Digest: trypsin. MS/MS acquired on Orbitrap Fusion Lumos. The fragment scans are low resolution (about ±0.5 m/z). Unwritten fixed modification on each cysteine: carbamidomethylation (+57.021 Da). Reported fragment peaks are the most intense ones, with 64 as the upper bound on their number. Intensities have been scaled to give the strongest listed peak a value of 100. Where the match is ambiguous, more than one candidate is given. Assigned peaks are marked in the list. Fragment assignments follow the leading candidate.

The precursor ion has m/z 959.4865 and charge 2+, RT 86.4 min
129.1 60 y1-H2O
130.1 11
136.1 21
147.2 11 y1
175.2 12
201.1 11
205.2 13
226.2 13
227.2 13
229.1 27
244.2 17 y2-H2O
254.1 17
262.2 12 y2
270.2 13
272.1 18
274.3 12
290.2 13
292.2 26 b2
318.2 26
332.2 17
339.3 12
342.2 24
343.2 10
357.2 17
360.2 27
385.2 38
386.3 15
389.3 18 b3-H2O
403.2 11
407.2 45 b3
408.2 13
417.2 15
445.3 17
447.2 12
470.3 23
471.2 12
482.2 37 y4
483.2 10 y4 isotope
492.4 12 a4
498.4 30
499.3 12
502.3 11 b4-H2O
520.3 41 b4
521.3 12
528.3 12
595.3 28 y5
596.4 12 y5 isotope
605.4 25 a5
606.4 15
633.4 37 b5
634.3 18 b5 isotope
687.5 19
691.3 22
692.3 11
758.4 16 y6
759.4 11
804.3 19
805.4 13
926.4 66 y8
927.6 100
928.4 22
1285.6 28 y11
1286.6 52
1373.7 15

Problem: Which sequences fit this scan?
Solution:
#1 YKDLLPFDPAYIGYDK | 99%

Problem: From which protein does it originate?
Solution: Putative virion structural protein 25 (SPN3US_0258, G5DF01), residues 776 to 791.